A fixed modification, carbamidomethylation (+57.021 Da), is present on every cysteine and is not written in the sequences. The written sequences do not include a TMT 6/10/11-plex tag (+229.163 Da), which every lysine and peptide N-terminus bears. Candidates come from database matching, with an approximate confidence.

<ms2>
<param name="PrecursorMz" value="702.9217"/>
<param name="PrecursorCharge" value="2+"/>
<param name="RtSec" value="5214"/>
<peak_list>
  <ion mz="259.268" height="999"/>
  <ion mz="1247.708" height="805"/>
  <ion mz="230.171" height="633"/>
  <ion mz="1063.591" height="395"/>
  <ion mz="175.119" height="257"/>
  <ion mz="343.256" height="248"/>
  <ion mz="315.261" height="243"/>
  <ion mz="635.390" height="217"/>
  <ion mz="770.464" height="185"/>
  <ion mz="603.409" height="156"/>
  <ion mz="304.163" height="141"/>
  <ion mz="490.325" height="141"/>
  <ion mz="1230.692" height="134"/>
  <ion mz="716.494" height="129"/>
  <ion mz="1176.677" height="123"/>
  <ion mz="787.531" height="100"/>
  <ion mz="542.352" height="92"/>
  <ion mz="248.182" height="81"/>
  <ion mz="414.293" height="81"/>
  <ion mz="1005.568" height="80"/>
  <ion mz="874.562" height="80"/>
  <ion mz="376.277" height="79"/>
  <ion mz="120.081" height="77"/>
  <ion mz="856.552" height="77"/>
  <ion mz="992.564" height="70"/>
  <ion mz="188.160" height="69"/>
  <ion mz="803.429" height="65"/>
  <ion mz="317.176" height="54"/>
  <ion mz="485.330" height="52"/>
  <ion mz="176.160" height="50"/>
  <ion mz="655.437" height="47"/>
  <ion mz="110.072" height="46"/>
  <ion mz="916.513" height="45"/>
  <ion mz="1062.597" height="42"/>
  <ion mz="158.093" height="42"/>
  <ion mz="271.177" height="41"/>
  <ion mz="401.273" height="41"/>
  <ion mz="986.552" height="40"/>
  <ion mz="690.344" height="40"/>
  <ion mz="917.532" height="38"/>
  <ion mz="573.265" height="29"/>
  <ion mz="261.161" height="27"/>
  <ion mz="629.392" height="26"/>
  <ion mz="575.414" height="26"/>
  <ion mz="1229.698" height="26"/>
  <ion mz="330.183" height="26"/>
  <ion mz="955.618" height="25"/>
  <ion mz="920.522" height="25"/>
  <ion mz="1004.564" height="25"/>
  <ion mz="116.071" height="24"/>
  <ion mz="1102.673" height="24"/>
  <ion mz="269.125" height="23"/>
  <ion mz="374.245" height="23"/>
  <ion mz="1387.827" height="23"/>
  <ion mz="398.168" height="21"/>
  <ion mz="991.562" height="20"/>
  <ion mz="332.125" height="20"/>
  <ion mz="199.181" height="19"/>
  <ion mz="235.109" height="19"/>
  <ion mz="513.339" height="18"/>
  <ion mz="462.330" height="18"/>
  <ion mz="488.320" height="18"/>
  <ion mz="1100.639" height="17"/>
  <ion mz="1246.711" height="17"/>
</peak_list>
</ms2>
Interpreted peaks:
175.119  y1
488.320  y4
635.390  y5
920.522  y8
991.562  y9
1062.597  y10
343.256  b1
414.293  b2
485.330  b3
542.352  b4
655.437  b5
770.464  b6
917.532  b7
1004.564  b8
158.093  y1-NH3
271.177  y2-NH3
986.552  b8-H2O
315.261  a1
120.081  F immonium
230.171  whole tag
Top candidate: IAAGIDFSLIR 0.99
Mods: only the fixed ones | Molecular formula: C62[13C]4H110N15[15N]O17 | Precursor error: -3.6 ppm | Matched intensity: 35% | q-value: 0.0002 | Protein match: Probable murein peptide carboxypeptidase (ykfA, O34851) | Location: 96-106 | Stretches of unproven order: none

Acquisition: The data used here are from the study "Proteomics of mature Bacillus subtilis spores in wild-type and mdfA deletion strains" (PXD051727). Organism(s): Bacillus subtilis PY79. Sample details: strain: PY79; material: mature spores; extract: high pH reversed-phase peptide fraction; fraction: 7. The sample was digested using trypsin. Instrument of acquisition: Orbitrap Fusion.